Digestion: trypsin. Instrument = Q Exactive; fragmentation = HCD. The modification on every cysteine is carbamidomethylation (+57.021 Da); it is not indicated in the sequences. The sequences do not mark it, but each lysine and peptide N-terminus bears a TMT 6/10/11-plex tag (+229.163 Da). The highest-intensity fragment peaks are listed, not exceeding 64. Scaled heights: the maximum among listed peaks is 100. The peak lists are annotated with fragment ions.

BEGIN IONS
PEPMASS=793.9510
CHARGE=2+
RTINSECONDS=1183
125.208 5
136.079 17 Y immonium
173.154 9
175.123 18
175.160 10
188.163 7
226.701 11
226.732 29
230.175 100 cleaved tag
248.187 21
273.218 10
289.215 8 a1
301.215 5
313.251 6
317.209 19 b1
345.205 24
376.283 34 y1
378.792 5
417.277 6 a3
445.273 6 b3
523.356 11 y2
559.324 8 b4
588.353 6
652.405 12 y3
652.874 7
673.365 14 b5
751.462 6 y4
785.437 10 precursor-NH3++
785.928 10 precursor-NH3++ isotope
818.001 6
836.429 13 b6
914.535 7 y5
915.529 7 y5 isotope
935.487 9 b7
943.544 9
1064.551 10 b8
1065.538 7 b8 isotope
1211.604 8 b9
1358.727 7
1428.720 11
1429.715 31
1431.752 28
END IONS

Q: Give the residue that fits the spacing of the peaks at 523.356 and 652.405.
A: Taking the difference yields 129.049, in agreement with glutamate (E), residue mass 129.043.

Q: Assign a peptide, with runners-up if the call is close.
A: SGANNYVEFK
Confidence: very high

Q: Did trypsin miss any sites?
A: None present.

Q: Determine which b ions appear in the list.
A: b1, b3, b4, b5, b6, b7, b8 and b9.